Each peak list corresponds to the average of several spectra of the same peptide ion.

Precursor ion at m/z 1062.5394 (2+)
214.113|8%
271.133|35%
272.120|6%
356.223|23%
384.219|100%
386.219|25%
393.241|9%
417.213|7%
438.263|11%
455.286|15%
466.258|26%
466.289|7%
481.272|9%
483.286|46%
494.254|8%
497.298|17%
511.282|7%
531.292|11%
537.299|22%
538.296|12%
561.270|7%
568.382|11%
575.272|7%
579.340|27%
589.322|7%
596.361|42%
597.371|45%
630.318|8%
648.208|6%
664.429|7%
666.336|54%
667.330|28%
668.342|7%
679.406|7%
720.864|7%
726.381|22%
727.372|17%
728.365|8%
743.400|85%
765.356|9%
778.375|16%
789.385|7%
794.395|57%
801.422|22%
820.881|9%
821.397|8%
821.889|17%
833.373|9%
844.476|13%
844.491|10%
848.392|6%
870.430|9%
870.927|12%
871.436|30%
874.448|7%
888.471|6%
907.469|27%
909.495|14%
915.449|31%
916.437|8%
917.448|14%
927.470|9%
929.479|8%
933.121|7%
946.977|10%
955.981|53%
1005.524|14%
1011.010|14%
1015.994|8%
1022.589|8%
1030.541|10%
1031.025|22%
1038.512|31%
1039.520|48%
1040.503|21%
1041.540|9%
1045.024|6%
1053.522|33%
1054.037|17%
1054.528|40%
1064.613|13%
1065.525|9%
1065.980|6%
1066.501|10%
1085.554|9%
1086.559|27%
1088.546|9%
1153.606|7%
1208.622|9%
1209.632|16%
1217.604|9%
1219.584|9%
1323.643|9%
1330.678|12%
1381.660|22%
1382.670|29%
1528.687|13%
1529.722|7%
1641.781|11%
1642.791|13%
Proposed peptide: NVGIVLM(ox)GDGLMIQ(deam)EGSFVK (prob. 99%)
Elemental formula: C93H154N22O30S2 | Calculated mass: 2123.0643 Da | Share of listed intensity explained: 59% | Protein: ATP synthase subunit alpha, chloroplastic (atpA, P05022) | Position in protein: 71-90 | Order taken from the database: G8-D9, G10-L11, M12-Q14, G16-S17, F18-K20
Labelled peaks:
y3 393.241
y5 537.299
y6 666.336
y9 1039.520
y11 1209.632
y13 1381.660
y14 1528.687
y15 1641.781
y15++ 821.397
y16++ 870.927
y17++ 927.470
y18++ 955.981
y19++ 1005.524
b2 214.113
b3 271.133
b4 384.219
b5 483.286
b6 596.361
b7 743.400
b9 915.449
b11 1085.554
y7-NH3 778.375
y15-CH4SO++ 789.385
y18-H2O++ 946.977
b5-NH3 466.258
b6-NH3 579.340
b7-CH4SO 679.406
b7-NH3 726.381
a4 356.223
a5 455.286
a6 568.382
prec-CH4SO++ 1030.541
prec-H2O++ 1053.522
prec-NH3++ 1054.037
VLM(ox)G internal 417.213
y5 isotope 538.296
y6 isotope 667.330
y6 2nd isotope 668.342
b7-NH3 isotope 727.372
b7-NH3 2nd isotope 728.365
b9 isotope 916.437
prec-NH3++ isotope 1054.528
y13 isotope 1382.670
y15 isotope 1642.791

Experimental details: Sample species: Zea mays. Tandem mass spectra were obtained by CID.